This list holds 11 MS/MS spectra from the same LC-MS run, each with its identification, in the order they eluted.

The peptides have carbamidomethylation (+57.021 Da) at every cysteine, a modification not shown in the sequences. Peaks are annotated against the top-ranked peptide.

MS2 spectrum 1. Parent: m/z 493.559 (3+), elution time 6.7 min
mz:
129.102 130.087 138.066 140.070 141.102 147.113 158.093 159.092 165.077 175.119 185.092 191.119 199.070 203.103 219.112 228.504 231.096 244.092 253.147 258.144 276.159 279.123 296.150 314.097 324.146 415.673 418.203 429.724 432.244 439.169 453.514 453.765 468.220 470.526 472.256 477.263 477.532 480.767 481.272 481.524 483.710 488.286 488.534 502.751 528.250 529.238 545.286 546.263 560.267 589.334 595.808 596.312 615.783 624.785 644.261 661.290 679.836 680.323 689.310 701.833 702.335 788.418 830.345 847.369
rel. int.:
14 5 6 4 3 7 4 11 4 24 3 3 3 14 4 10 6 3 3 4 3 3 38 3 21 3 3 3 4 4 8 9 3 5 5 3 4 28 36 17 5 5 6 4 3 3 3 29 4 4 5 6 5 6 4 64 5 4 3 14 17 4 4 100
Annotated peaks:
y1: 147.113
y6: 788.418
y8^2: 502.751
y9^2: 560.267
y10^2: 624.785
y11^2: 689.310
b2: 231.096
y1-H2O: 129.102
y1-NH3: 130.087
y2-NH3: 258.144
y10-H2O^2: 615.783
a2: 203.103
First choice: TEEDSEEVREQK [0.90]
Apparently also in the isolation window: HWDQNER, charge 2, m/z 492.72; its peaks: y1 175.119, b2 324.146, y3 418.203, b3 439.169, y4 546.263, y5 661.290, y6 847.369

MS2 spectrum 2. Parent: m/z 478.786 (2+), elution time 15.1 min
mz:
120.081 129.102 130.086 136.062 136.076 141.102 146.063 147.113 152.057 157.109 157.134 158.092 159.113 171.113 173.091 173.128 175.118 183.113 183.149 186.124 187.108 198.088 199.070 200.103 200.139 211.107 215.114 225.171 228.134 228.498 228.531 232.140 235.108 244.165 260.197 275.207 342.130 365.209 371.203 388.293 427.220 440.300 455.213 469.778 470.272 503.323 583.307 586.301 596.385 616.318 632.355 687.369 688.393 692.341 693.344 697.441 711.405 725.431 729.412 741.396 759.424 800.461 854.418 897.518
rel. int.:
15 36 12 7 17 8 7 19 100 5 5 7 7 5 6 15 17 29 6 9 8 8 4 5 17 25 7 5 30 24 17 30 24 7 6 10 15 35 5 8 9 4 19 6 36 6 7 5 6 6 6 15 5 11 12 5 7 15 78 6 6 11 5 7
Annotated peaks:
y1: 175.118
y2: 232.140
y7: 687.369
y8: 800.461
b4: 440.300
b6: 596.385
b7: 725.431
y1-H2O: 157.109
y1-NH3: 158.092
y2-NH3: 215.114
precursor-H2O^2: 469.778
precursor-NH3^2: 470.272
First choice: RIAVVGEGR [0.99]

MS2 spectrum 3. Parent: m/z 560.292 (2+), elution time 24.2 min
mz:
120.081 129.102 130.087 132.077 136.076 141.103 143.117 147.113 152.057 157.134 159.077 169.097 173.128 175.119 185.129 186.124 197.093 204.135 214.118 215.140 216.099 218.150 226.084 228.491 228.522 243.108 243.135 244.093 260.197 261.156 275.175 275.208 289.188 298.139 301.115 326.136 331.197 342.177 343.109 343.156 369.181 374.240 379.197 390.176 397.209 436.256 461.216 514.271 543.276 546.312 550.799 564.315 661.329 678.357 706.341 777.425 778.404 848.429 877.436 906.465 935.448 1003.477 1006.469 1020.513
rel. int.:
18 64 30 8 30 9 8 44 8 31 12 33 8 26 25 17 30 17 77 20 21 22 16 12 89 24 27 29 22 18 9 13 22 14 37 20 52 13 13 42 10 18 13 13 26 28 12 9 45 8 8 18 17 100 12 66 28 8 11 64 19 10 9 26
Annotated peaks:
y1: 147.113
y2: 218.150
y3: 289.188
y4: 436.256
y5: 564.315
y6: 678.357
y7: 777.425
y8: 906.465
y9: 1020.513
b2: 214.118
y1-H2O: 129.102
y1-NH3: 130.087
y6-NH3: 661.329
y9-NH3: 1003.477
b2-NH3: 197.093
b3-NH3: 326.136
a2: 186.124
int. NE-CO: 216.099
int. NE-H2O: 226.084
int. NQ: 243.108
int. NE: 244.093
int. VNQ: 342.177
int. NQF: 390.176
int. NQFA: 461.216
imm(F): 120.081
First choice: VNEVNQFAAK [0.99]
Apparently also in the isolation window: LASAAYPDPSK, charge 2, m/z 560.28; its peaks: b2 185.129, y3 331.197, y5 543.276, y6 706.341, y9 935.448

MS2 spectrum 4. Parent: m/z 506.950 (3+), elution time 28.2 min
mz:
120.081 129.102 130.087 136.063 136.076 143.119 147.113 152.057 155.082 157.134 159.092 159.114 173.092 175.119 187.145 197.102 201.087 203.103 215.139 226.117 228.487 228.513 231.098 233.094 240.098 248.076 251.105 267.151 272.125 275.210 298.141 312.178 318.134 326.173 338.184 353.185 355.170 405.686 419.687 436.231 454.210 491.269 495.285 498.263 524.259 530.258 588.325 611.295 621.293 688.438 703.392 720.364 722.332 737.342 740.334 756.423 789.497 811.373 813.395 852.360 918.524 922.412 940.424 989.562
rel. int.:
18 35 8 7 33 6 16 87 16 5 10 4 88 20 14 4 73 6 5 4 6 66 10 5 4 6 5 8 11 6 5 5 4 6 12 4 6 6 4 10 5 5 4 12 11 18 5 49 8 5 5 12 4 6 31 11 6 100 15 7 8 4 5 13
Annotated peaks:
y1: 147.113
y2: 275.210
y6: 688.438
y7: 789.497
y8: 918.524
y9: 989.562
y9^2: 495.285
y11^2: 588.325
y13^2: 703.392
b2: 215.139
y1-H2O: 129.102
y1-NH3: 130.087
b3-H2O: 326.173
b8-H2O: 813.395
a2: 187.145
First choice: ITESVAETAQTIKK [0.90]

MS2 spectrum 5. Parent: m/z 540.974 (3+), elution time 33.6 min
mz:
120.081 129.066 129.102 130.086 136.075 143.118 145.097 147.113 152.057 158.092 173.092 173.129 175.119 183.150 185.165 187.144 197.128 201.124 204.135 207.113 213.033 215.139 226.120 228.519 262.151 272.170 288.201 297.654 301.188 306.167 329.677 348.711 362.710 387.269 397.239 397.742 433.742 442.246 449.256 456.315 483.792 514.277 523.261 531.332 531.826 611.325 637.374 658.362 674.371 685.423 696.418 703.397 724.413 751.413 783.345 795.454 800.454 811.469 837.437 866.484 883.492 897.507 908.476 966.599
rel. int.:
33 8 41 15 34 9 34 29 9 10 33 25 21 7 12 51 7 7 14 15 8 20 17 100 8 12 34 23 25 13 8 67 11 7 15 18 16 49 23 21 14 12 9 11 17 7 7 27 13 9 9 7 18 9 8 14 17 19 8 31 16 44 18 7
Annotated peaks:
y1: 147.113
y7: 703.397
y8: 800.454
y9: 897.507
y9^2: 449.256
b4: 514.277
b5: 611.325
b5^2: 306.167
b6: 724.413
b6^2: 362.710
y1-H2O: 129.102
y1-NH3: 130.086
b5-NH3^2: 297.654
a6: 696.418
First choice: DRKNPLPPSVGVVDK [0.90]

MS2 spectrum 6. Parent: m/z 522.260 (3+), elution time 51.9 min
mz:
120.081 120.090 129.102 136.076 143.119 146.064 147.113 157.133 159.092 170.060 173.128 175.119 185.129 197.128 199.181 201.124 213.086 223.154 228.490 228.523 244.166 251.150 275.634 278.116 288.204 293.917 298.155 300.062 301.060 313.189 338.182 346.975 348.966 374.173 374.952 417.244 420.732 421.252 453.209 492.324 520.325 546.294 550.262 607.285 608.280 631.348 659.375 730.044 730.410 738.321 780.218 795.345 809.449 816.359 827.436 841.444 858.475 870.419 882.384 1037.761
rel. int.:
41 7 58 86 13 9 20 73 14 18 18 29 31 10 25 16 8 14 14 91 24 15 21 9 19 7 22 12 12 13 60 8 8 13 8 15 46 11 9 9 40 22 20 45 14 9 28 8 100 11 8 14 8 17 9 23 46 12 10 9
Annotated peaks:
y1: 175.119
y2: 338.182
y3: 453.209
y4: 550.262
y4^2: 275.634
y5: 607.285
y6: 738.321
y7: 795.345
y8: 882.384
b2: 251.150
b4: 421.252
b5: 520.325
b8: 827.436
a2: 223.154
imm(Y): 136.076
First choice: HIGLVYSGMGPDYR [0.99]
Apparently also in the isolation window: ALQALEELR, charge 2, m/z 521.80; its peaks: b2 185.129, y2 288.204, b3 313.189, y3 417.244, y5 659.375, y6 730.410

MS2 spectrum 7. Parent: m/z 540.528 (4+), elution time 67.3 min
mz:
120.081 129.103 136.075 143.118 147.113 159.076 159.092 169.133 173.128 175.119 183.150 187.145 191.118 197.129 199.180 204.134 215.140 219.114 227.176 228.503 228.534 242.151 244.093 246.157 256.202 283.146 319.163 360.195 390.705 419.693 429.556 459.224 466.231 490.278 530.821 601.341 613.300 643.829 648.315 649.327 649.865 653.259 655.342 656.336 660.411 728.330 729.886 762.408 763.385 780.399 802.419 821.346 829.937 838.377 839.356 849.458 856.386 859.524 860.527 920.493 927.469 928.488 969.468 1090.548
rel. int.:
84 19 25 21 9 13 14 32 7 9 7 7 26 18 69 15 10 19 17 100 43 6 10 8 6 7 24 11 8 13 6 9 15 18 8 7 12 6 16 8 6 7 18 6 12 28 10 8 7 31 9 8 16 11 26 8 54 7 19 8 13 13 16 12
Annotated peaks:
y1: 175.119
y6: 780.399
y6^2: 390.705
y7: 927.469
y8: 1090.548
y10^2: 643.829
y10^3: 429.556
b4: 459.224
b6: 655.342
b7: 802.419
y6-NH3: 763.385
b13-H2O^2: 729.886
int. PVY: 360.195
imm(F): 120.081
imm(Y): 136.075
First choice: NKESPVFAPVYFPEELHR [0.90]

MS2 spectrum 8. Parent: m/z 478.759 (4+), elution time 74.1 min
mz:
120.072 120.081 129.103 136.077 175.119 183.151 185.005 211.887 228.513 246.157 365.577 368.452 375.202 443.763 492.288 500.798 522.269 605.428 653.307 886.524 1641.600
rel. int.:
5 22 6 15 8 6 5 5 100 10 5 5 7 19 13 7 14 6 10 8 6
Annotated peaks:
y1: 175.119
y2: 246.157
y3: 375.202
y4: 522.269
y5: 653.307
b7: 886.524
b7^2: 443.763
imm(F): 120.081
imm(Y): 136.077
First choice: KLRPLYDIPYMFEAR [0.90]

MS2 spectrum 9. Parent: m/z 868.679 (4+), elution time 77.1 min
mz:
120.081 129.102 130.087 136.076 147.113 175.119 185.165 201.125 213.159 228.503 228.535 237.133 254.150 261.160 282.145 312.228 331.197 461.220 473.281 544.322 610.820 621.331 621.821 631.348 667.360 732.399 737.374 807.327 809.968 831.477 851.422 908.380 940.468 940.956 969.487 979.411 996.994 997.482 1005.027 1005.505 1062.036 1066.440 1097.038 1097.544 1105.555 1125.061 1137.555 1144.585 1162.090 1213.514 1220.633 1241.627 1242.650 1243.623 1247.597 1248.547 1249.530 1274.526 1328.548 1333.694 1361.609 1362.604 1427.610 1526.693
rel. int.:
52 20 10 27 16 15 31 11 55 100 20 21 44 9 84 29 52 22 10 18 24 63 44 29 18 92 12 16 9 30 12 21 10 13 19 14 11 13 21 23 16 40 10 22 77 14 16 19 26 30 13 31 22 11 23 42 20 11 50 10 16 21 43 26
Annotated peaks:
y1: 175.119
y4: 473.281
y5: 544.322
y6: 631.348
y7: 732.399
y8: 831.477
b2: 237.133
b12: 1220.633
b12^2: 610.820
b13: 1333.694
b13^2: 667.360
b18^2: 996.994
b23^2: 1247.597
b29-H2O^2: 1526.693
imm(F): 120.081
First choice: VHLAEKGDGAELIWDKDDPSAMDFVTSAANLR [0.90]

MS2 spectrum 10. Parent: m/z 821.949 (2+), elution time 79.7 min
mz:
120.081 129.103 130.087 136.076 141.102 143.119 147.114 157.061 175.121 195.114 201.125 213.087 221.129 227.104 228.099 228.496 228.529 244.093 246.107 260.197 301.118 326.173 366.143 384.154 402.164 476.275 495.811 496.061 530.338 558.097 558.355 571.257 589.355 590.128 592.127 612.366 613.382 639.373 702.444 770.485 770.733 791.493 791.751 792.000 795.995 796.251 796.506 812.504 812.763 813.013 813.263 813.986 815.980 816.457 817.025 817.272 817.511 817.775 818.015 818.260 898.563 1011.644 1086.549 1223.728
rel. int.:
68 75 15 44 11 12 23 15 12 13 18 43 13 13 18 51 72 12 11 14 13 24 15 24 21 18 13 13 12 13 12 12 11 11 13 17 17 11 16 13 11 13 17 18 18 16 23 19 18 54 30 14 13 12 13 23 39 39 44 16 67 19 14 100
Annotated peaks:
y1: 147.114
y2: 260.197
y4: 476.275
y5: 589.355
y6: 702.444
y8: 898.563
y9: 1011.644
y11: 1223.728
y11^2: 612.366
y1-H2O: 129.103
y1-NH3: 130.087
b2-H2O: 157.061
b3-H2O: 244.093
b4-H2O: 301.118
b5-H2O: 402.164
int. SGT-H2O: 228.099
int. SGT: 246.107
int. PDL: 326.173
int. PVLLTD: 639.373
First choice: SSSGTPDLPVLLTDLK [0.99]

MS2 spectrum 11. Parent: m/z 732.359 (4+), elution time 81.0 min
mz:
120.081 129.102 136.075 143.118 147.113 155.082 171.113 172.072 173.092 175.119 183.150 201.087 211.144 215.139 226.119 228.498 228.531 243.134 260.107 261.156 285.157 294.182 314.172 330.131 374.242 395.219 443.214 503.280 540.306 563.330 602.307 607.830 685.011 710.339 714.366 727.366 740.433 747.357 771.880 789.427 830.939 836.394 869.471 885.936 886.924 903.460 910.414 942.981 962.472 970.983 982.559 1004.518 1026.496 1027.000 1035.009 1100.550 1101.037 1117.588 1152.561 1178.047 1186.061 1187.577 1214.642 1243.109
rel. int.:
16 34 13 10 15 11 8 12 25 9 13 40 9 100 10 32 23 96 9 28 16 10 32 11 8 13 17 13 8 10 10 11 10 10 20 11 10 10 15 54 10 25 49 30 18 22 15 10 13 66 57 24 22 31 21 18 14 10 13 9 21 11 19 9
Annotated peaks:
y1: 147.113
y2: 261.156
y3: 374.242
y4: 503.280
y6: 747.357
y7: 910.414
y9: 1152.561
y11^2: 714.366
y12^2: 771.880
y13^2: 836.394
y14^2: 885.936
y16^2: 970.983
y17^2: 1035.009
y18^2: 1100.550
y20^2: 1186.061
b2: 243.134
b3: 314.172
b4: 443.214
b7: 727.366
y1-H2O: 129.102
y16-NH3^2: 962.472
y17-NH3^2: 1026.496
b7-NH3: 710.339
a2: 215.139
int. LG-CO: 143.118
int. LG: 171.113
int. GN: 172.072
int. EA-CO: 173.092
int. EA: 201.087
int. MQ: 260.107
int. LGN: 285.157
int. EAE: 330.131
imm(F): 120.081
imm(Y): 136.075
y17-NH3^2 M+1: 1027.000
First choice: LEAELGNMQGLVEDFKNKYEDEINK [0.99]

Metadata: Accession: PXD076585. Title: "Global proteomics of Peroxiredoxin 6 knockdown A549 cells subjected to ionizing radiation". The specimen is from Homo sapiens. Sample details: strain: A549; material: cells. Digestion protease: trypsin. These are HCD spectra acquired on Orbitrap Exploris 480.